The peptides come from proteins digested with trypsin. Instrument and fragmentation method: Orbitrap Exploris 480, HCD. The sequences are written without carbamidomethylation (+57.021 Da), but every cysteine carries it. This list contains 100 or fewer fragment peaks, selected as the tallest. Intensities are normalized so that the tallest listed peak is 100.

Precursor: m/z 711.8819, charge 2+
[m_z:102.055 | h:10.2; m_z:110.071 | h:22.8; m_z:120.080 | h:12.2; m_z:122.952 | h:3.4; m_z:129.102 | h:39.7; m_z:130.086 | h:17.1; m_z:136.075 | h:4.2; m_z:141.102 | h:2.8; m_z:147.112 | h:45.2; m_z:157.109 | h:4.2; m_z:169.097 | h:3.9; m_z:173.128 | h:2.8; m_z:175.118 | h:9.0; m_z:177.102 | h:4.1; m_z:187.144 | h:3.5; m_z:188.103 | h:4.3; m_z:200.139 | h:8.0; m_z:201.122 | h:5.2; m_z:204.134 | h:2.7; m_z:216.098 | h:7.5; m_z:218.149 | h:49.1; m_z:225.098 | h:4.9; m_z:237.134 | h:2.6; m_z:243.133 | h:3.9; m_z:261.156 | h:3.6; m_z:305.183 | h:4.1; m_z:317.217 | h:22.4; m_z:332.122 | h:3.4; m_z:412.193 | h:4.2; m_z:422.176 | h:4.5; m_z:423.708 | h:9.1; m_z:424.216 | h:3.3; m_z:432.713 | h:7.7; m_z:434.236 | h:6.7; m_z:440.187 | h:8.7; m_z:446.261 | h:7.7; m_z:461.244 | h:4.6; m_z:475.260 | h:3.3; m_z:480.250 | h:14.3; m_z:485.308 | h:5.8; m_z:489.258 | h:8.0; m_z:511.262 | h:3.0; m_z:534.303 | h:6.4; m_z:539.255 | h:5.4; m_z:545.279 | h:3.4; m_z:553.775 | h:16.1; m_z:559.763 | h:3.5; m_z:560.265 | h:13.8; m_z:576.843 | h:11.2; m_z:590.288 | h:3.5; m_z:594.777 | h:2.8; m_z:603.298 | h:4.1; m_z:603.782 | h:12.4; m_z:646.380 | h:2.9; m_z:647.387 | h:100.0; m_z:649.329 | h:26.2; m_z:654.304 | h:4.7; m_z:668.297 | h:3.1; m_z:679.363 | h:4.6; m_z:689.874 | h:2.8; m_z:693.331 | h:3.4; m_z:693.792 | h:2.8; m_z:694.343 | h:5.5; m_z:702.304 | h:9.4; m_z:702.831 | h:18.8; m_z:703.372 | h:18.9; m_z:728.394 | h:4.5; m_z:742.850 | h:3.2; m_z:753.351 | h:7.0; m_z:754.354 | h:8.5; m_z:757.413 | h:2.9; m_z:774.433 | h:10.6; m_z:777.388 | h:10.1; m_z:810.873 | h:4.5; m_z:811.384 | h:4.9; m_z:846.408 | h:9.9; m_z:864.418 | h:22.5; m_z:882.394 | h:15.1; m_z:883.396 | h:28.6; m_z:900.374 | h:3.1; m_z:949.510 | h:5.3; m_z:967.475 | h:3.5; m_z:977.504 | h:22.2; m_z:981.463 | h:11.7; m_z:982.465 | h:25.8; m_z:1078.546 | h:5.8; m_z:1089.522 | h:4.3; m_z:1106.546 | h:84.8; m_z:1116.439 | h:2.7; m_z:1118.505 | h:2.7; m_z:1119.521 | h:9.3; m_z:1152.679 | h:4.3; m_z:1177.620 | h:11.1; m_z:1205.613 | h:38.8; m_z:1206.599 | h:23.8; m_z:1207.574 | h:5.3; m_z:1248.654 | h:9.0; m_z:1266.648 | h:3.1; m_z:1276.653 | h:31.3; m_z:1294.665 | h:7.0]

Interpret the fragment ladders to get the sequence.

For precursor m/z 711.8819 and charge 2+: neutral mass 1421.749 Da.

Beginning at water plus a proton (19.018), read the y ions from the C-terminus:
y1 147.112: +128.094 = K
y2 218.149: +71.037 = A
y3 317.217: +99.068 = V
y4 446.261: +129.044 = E
y6 646.380: +200.119 = perhaps L/I + S, or T + V (order unknown)
y7 774.433: +128.053 = Q
y? 1266.648: +492.215 = residues left unassigned
End of the y ladder to MH+: 156.11 = R

Reading the b ions from the N-terminus, with a proton (1.007) as the start:
b? 534.303: +533.296 = residues left unassigned
b? 649.329: +115.026 = D
b? 777.388: +128.059 = Q
b? 864.418: +87.030 = S
b? 977.504: +113.086 = L/I
b? 1106.546: +129.042 = E
b? 1205.613: +99.067 = V
b? 1276.653: +71.040 = A
Going from the last b ion to the whole peptide (MH+ minus water): 128.09 = K

From b 534.303, y 1266.648 and the neutral mass: 377.19 = residues left unassigned

Reading, N- to C-terminus: R<377.19>DQSLEVAK (unresolved stretches are given as masses). Read L as L or I.

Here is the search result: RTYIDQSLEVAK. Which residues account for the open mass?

TYI weighs 377.195, for the gap of 377.19.
Total: 1421.751 Da calculated, 1421.749 Da from the precursor.

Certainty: confident
Fragment annotation:
147.112: y1
218.149: y2
317.217: y3
446.261: y4
646.380: y6
774.433: y7
1266.648: y11
534.303: b4
649.329: b5
777.388: b6
864.418: b7
432.713: b7^2
977.504: b8
489.258: b8^2
1106.546: b9
553.775: b9^2
1205.613: b10
1276.653: b11
129.102: y1-H2O
130.086: y1-NH3
200.139: y2-H2O
201.122: y2-NH3
757.413: y7-NH3
1248.654: y11-H2O
846.408: b7-H2O
423.708: b7-H2O^2
480.250: b8-H2O^2
1089.522: b9-NH3
949.510: a8
1078.546: a9
1177.620: a10
703.372: precursor-NH3^2
188.103: int QS-CO
216.098: int QS
243.133: int LE
102.055: imm E
136.075: imm Y